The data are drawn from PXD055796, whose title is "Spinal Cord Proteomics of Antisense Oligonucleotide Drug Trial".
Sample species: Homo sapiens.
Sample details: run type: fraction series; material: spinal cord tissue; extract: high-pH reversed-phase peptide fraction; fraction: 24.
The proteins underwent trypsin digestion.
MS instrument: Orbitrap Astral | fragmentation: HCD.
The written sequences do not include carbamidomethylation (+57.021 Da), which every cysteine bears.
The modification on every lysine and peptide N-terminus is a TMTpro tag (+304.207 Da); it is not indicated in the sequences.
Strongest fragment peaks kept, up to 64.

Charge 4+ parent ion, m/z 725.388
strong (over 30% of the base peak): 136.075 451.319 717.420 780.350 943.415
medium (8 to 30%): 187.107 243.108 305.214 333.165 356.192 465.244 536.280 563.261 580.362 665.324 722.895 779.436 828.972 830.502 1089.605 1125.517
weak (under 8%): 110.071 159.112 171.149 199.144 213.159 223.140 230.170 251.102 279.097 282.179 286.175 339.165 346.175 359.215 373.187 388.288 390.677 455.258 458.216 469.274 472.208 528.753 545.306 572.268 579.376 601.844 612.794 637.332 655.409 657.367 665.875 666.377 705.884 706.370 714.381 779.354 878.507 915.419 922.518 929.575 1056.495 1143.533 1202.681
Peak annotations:
| m/z | ion |
|---|---|
| 451.319 | y1 |
| 580.362 | y2 |
| 717.420 | y3 |
| 359.215 | y3(2+) |
| 830.502 | y4 |
| 929.575 | y5 |
| 1089.605 | y6 |
| 545.306 | y6(2+) |
| 1202.681 | y7 |
| 601.844 | y7(2+) |
| 665.875 | y8(2+) |
| 722.895 | y9(2+) |
| 779.436 | y10(2+) |
| 828.972 | y11(2+) |
| 878.507 | y12(2+) |
| 465.244 | b1 |
| 536.280 | b2 |
| 665.324 | b3 |
| 780.350 | b4 |
| 943.415 | b5 |
| 1056.495 | b6 |
| 1143.533 | b7 |
| 657.367 | y8-NH3(2+) |
| 714.381 | y9-NH3(2+) |
| 1125.517 | b7-H2O |
| 637.332 | a3 |
| 915.419 | a5 |
| 159.112 | SV-CO internal |
| 171.149 | VV-CO internal |
| 187.107 | SV internal |
| 199.144 | VV internal |
| 213.159 | VL internal |
| 243.108 | NQ internal |
| 251.102 | DY-CO internal |
| 279.097 | DY internal |
| 286.175 | SVV internal |
| 356.192 | LNQ internal |
| 373.187 | LCV internal |
| 455.258 | VLNQ internal |
| 469.274 | LNQL internal |
| 110.071 | imm H |
| 136.075 | imm Y |
| 305.214 | cleaved tag |
| 666.377 | y8(2+) isotope |
Sequence: CAEDYLSVVLNQLCVLHEK
Certainty: 0.99
Mods: only the fixed ones; Molecular formula: C115[13C]14H210N28[15N]4O38S2; Protein: Albumin (ALB, P02768); Residues: 472-490; Stretches of unproven order: none